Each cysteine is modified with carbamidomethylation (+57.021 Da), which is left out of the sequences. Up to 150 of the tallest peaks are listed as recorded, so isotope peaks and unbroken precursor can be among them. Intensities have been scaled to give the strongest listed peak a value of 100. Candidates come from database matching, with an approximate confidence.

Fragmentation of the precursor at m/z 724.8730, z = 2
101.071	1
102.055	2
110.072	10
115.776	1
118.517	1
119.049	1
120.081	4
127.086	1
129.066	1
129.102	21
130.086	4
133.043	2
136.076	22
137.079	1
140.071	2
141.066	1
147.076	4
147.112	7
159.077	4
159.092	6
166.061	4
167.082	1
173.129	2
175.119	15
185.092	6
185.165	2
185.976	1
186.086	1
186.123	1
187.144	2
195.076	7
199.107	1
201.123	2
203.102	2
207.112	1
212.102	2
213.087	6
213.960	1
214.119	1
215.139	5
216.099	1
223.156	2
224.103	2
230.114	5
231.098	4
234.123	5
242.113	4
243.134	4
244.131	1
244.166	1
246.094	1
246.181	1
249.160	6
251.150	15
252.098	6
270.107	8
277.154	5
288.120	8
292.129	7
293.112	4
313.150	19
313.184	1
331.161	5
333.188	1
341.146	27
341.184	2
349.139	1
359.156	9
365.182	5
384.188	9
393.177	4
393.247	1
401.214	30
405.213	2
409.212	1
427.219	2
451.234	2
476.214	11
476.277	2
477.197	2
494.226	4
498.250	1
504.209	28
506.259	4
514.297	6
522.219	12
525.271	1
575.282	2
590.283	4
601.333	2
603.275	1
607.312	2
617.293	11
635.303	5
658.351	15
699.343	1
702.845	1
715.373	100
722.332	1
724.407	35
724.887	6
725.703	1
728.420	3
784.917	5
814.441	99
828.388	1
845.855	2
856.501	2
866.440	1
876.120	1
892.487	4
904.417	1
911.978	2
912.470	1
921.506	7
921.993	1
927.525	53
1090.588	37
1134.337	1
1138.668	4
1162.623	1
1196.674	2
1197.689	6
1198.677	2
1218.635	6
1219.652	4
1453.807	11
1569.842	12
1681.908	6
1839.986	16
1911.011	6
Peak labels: 175.119 [y1]; 401.214 [y3]; 514.297 [y4]; 601.333 [y5]; 658.351 [y6]; 715.373 [y7]; 814.441 [y8]; 927.525 [y9]; 1090.588 [y10]; 231.098 [b2]; 288.120 [b3]; 359.156 [b4]; 522.219 [b5]; 635.303 [b6]; 384.188 [y3-NH3]; 213.087 [b2-H2O]; 270.107 [b3-H2O]; 341.146 [b4-H2O]; 504.209 [b5-H2O]; 617.293 [b6-H2O]; 102.055 [a1]; 203.102 [a2]; 331.161 [a4]; 494.226 [a5]; 607.312 [a6]; 101.071 [int(GA-CO)]; 129.066 [int(GA)]; 141.066 [int(TG-H2O)]; 159.077 [int(TG)]; 173.129 [int(SI-CO)]; 201.123 [int(SI)]; 212.102 [int(TGA-H2O)]; 214.119 [int(VGG)]; 230.114 [int(TGA)]; 249.160 [int(YI-CO)]; 277.154 [int(YI)]; 292.129 [int(GAY)]; 393.177 [int(TGAY)]; 405.213 [int(GAYI)]; 427.219 [int(SIPE)]; 136.076 [imm(Y)]; 137.079 [imm(Y)+i]
Top hit: ETGAYIVGGSIPER
Match probability: 99%
Alternative assignments: none found
PTMs: none | Chemical formula: C63H101N17O22 | Monoisotopic mass: 1447.7307 Da | Cleavages seen: 11 of 13 | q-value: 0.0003 | Precursor neutral mass: 1447.731 Da | Residues the ladder does not order: E1-T2, P12-E13

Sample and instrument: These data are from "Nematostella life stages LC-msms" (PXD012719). The sample analysed here came from Nematostella vectensis. Digestion of the proteins employed trypsin. Recorded on Q Exactive. Charge deconvolution was applied to those fragments whose charge was readable.